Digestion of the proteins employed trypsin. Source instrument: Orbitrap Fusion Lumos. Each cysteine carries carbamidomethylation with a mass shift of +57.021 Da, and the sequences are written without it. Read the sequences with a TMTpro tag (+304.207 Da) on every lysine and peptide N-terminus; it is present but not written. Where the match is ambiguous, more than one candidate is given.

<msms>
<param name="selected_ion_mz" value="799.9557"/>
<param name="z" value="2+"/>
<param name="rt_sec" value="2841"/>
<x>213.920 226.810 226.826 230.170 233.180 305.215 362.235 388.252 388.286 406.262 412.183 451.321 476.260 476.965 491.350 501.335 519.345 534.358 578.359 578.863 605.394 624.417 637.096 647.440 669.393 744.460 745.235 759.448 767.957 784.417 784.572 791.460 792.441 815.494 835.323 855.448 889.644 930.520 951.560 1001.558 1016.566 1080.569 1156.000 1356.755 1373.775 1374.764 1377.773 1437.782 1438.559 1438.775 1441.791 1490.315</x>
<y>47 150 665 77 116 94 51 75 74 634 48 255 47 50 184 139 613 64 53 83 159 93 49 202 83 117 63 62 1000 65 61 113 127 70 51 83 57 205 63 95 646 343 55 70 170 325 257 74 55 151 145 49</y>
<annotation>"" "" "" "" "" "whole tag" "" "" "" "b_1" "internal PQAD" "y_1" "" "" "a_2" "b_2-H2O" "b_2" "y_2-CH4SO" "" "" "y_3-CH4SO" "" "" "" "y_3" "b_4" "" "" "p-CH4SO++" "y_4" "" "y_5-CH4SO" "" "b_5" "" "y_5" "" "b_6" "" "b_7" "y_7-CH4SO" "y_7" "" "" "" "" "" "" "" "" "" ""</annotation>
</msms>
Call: TIPQADAM(ox)K 0.99
PTMs: oxidation on M8
Molecular formula: C57[13C]14H121N13[15N]4O21S
Calculated mass: 1597.8995 Da
Explained intensity: 58%
Cleavages seen: 7 of 8
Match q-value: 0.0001
Residues whose order the peaks leave open: P3-Q4